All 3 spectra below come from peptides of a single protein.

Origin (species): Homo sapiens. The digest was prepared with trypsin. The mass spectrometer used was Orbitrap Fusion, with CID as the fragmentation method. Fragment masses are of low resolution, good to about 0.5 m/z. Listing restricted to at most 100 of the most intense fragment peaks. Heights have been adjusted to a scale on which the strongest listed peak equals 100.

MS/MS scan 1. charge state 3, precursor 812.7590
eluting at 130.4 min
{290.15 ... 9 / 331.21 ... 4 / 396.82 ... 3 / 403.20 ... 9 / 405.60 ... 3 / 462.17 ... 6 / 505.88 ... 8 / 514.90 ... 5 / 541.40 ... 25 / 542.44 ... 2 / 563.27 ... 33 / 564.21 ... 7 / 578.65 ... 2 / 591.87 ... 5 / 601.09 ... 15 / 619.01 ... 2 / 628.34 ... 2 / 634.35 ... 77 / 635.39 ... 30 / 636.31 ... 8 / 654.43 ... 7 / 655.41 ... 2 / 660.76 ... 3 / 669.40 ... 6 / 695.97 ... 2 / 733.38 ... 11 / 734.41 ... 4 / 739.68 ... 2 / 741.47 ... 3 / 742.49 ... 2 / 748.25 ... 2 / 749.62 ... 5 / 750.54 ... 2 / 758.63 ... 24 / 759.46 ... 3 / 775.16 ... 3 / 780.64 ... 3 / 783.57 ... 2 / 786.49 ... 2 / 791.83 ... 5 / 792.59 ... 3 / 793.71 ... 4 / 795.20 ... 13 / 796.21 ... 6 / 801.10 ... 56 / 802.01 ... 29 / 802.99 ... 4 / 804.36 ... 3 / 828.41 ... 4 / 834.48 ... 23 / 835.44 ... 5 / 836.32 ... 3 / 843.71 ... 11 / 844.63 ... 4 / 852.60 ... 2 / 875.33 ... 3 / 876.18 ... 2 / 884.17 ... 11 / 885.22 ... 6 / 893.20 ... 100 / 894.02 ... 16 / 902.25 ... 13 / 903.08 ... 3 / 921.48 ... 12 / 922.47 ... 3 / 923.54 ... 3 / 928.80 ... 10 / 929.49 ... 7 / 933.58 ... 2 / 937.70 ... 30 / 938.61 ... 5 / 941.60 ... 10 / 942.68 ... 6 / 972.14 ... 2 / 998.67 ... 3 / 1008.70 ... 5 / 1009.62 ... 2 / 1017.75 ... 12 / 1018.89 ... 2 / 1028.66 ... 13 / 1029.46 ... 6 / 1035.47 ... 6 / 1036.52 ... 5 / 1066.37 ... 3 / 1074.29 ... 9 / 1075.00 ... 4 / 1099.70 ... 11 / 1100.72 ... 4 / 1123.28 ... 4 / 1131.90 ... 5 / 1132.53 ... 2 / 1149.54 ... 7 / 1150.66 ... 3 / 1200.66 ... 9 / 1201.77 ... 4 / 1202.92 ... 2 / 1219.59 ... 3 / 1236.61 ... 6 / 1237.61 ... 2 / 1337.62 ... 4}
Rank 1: [+229.1629]-TPLLSSLSATSNNSTVAC[+57.0215]IDR
Confidence: very strong
Annotation: [(290.15, "y2+"), (403.20, "y3+"), (563.27, "y4+"), (634.35, "y5+"), (733.38, "y6+"), (834.48, "y7+"), (921.48, "y8+"), (1035.47, "y9+"), (1149.54, "y10+"), (1236.61, "y11+"), (619.01, "y11++"), (1337.62, "y12+"), (669.40, "y12++"), (331.21, "b1+"), (541.40, "b3+"), (654.43, "b4+"), (741.47, "b5+"), (941.60, "b7+"), (1028.66, "b8+"), (1099.70, "b9+"), (1200.66, "b10+"), (601.09, "b10++"), (758.63, "b13++"), (902.25, "b16++"), (937.70, "b17++"), (1017.75, "b18++"), (1074.29, "b19++"), (843.71, "b15-H2O++"), (893.20, "b16-H2O++"), (928.80, "b17-H2O++"), (542.44, "b3+ isotope"), (564.21, "y4+ isotope"), (635.39, "y5+ isotope"), (655.41, "b4+ isotope"), (734.41, "y6+ isotope"), (835.44, "y7+ isotope"), (922.47, "y8+ isotope"), (942.68, "b7+ isotope"), (1029.46, "b8+ isotope"), (1036.52, "y9+ isotope"), (1100.72, "b9+ isotope"), (1150.66, "y10+ isotope"), (1201.77, "b10+ isotope"), (1237.61, "y11+ isotope")]

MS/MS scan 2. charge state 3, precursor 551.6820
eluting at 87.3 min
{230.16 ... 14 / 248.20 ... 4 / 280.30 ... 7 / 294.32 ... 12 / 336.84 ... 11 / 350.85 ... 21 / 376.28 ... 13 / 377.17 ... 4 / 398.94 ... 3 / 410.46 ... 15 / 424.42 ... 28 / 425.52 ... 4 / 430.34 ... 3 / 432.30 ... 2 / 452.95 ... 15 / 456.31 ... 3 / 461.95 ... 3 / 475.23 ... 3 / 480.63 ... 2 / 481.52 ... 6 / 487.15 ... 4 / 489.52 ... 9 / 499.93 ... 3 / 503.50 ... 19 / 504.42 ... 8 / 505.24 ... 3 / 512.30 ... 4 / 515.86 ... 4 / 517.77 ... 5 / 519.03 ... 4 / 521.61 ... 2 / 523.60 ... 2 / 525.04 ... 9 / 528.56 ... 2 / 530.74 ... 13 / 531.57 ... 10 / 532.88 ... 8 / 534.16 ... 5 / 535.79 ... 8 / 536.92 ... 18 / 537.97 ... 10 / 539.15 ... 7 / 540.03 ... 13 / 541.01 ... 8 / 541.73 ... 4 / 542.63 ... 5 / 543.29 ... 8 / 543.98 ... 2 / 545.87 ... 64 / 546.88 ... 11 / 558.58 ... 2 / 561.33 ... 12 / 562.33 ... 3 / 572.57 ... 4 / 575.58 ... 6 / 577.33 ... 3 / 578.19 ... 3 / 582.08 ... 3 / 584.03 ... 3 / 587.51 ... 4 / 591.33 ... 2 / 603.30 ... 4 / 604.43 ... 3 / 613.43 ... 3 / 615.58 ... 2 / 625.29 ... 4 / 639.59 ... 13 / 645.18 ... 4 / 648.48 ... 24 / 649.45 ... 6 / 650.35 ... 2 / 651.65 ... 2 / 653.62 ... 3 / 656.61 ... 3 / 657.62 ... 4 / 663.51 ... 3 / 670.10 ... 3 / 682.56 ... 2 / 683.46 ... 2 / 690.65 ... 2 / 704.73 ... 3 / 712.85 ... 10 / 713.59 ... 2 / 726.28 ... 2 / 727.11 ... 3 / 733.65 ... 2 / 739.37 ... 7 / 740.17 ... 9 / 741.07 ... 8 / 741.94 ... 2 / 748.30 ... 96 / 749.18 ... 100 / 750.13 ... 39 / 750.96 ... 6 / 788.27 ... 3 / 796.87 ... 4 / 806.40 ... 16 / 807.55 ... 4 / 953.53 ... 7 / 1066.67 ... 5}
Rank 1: [+229.1629]-K[+229.1629]LFGTSGQK[+229.1629]
Confidence: very strong
Annotation: [(376.28, "y1+"), (561.33, "y3+"), (648.48, "y4+"), (806.40, "y6+"), (953.53, "y7+"), (1066.67, "y8+"), (294.32, "b1++"), (350.85, "b2++"), (424.42, "b3++"), (452.95, "b4++"), (503.50, "b5++"), (639.59, "b8++"), (543.29, "y3-H2O+"), (683.46, "b2-NH3+"), (545.87, "precursor-H2O+++"), (377.17, "y1+ isotope"), (562.33, "y3+ isotope"), (649.45, "y4+ isotope"), (807.55, "y6+ isotope")]

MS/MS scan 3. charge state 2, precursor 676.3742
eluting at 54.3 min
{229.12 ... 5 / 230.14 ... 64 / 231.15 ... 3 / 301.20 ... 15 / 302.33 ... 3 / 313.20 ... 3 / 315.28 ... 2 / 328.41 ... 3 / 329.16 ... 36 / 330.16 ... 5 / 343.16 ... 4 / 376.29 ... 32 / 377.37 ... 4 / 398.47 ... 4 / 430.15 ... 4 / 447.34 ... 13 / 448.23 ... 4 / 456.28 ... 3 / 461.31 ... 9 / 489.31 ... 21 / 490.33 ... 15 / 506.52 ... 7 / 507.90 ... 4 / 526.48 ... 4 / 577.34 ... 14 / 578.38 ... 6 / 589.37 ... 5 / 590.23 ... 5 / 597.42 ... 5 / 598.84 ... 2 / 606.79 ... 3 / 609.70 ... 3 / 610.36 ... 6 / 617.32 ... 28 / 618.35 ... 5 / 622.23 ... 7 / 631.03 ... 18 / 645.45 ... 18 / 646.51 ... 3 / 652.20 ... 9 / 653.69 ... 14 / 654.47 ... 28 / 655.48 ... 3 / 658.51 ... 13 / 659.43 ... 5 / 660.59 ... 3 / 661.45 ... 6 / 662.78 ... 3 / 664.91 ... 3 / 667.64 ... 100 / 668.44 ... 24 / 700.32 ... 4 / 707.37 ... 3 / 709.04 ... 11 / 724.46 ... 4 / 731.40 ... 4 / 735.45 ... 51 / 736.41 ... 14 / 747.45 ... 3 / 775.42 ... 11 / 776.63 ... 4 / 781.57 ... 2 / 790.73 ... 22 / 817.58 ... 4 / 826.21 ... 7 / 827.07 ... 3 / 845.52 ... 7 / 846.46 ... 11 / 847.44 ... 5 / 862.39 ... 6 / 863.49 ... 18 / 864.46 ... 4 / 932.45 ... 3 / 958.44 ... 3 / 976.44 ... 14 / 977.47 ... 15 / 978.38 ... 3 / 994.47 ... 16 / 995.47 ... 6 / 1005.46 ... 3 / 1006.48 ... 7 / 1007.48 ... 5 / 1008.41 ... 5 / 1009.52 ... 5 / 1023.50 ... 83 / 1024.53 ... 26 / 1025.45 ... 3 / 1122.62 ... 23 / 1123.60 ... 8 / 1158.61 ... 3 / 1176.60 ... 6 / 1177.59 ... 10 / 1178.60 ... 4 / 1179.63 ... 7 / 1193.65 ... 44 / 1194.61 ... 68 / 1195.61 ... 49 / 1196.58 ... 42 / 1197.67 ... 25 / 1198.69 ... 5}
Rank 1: [+229.1629]-VC[+57.0215]QGTSNK[+229.1629]
Confidence: very strong
Annotation: [(376.29, "y1+"), (490.33, "y2+"), (577.34, "y3+"), (735.45, "y5+"), (863.49, "y6+"), (1023.50, "y7+"), (329.16, "b1+"), (489.31, "b2+"), (617.32, "b3+"), (775.42, "b5+"), (862.39, "b6+"), (976.44, "b7+"), (661.45, "y4-NH3+"), (846.46, "y6-NH3+"), (1005.46, "y7-H2O+"), (1006.48, "y7-NH3+"), (958.44, "b7-H2O+"), (301.20, "a1+"), (461.31, "a2+"), (589.37, "a3+"), (747.45, "a5+"), (667.64, "precursor-H2O++"), (377.37, "y1+ isotope"), (578.38, "y3+ isotope"), (618.35, "b3+ isotope"), (736.41, "y5+ isotope"), (847.44, "y6-NH3+ isotope"), (864.46, "y6+ isotope"), (1007.48, "y7-NH3+ isotope"), (1024.53, "y7+ isotope")]

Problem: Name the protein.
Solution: Epidermal growth factor receptor (EGFR, P00533).

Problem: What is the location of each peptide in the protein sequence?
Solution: VCQGTSNK (30-37), KLFGTSGQK (479-487), TPLLSSLSATSNNSTVACIDR (1032-1052).

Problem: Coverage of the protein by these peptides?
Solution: 38 of 1210 residues covered (3%).